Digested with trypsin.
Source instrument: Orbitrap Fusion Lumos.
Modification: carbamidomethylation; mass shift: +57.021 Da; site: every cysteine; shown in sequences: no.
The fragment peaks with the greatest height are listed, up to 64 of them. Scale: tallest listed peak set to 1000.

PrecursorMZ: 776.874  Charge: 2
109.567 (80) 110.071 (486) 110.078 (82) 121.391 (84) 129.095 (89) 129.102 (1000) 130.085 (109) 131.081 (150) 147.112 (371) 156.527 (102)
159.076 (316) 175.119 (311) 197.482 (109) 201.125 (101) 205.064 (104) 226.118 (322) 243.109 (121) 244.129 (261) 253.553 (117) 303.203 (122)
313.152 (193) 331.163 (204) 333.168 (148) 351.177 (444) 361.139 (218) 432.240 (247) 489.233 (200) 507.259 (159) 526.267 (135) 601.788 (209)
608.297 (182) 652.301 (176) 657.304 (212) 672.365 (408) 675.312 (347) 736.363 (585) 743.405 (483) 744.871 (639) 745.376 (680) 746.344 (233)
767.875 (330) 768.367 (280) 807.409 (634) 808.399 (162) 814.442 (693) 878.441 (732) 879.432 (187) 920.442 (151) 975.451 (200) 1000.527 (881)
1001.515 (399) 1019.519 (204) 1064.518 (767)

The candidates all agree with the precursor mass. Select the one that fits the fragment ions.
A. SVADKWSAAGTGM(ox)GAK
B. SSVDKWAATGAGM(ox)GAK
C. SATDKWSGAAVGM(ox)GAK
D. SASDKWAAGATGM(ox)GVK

Answer: D (SASDKWAAGATGM(ox)GVK).

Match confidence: 0.99
Peak assignments: 147.112 y1 +K, 303.203 y3 +GV, 507.259 y5 +GM(ox), 608.297 y6 +T, 736.363 y8 +GA, 807.409 y9 +A, 878.441 y10 +A, 1064.518 y11 +W, 159.076 b2 +SA, 361.139 b4 +SD, 489.233 b5 +K, 675.312 b6 +W, 746.344 b7 +A, 129.102 y1-H2O, 130.085 y1-NH3, 672.365 y8-CH4SO, 743.405 y9-CH4SO, 814.442 y10-CH4SO, 657.304 b6-H2O, 131.081 a2, 744.871 precursor-CH4SO^2, 767.875 precursor-H2O^2, 768.367 precursor-NH3^2, 313.152 int SDK-H2O, 331.163 int SDK, 745.376 precursor-CH4SO^2 iso1